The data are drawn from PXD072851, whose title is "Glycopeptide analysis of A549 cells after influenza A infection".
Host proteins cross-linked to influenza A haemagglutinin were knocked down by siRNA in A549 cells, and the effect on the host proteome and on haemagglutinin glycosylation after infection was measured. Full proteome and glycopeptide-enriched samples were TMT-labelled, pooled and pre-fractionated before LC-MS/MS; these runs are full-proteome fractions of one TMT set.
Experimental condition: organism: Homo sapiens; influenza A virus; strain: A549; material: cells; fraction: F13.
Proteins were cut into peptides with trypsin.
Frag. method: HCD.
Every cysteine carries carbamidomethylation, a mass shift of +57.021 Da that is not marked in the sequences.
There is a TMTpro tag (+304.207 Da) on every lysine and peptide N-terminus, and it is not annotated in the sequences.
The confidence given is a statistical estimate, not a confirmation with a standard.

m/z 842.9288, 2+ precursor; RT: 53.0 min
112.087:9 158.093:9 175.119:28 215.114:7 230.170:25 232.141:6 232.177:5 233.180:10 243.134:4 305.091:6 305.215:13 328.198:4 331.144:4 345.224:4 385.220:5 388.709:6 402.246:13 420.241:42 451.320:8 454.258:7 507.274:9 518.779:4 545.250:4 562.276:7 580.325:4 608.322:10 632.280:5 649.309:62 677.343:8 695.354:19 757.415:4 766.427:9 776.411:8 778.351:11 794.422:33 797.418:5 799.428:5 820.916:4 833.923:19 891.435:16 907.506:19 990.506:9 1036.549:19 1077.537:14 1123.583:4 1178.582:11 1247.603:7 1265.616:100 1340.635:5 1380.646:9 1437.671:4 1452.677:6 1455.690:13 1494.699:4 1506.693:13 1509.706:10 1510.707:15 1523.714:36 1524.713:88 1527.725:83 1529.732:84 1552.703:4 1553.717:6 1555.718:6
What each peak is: 175.12 = y1 +R | 232.14 = y2 +G | 345.22 = y3 +L | 402.25 = y4 +G | 562.28 = y5 +C | 649.31 = y6 +S | 778.35 = y7 +E | 891.44 = y8 +L | 990.51 = y9 +V | 1077.54 = y10 +S | 1178.58 = y11 +T | 1265.62 = y12 +S | 420.24 = b1 +D | 507.27 = b2 +S | 608.32 = b3 +T | 695.35 = b4 +S | 794.42 = b5 +V | 907.51 = b6 +L | 1036.55 = b7 +E | 1123.58 = b8 +S | 1340.64 = b10 +CG | 158.09 = y1-NH3 | 215.11 = y2-NH3 | 328.20 = y3-NH3 | 385.22 = y4-NH3 | 545.25 = y5-NH3 | 632.28 = y6-NH3 | 1247.60 = y12-H2O | 677.34 = b4-H2O | 776.41 = b5-H2O | 580.33 = a3 | 766.43 = a5 | 833.92 = precursor-H2O^2 | 243.13 = int LE | 305.09 = int SCG | 331.14 = int CGL | 112.09 = Imm-R-NH3 | 305.22 = cleaved tag
Best hit: DSTSVLESCGLGR
Chance of being right: 99%
Mods: only the fixed ones; Elemental formula: C62[13C]7H118N18[15N]2O26S; Precursor mass error: +0.5 ppm; Matched intensity: 55%; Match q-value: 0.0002; Protein: Helicase SRCAP (SRCAP, Q6ZRS2); Protein positions: 3028-3040; Order not fixed by the main ion series: none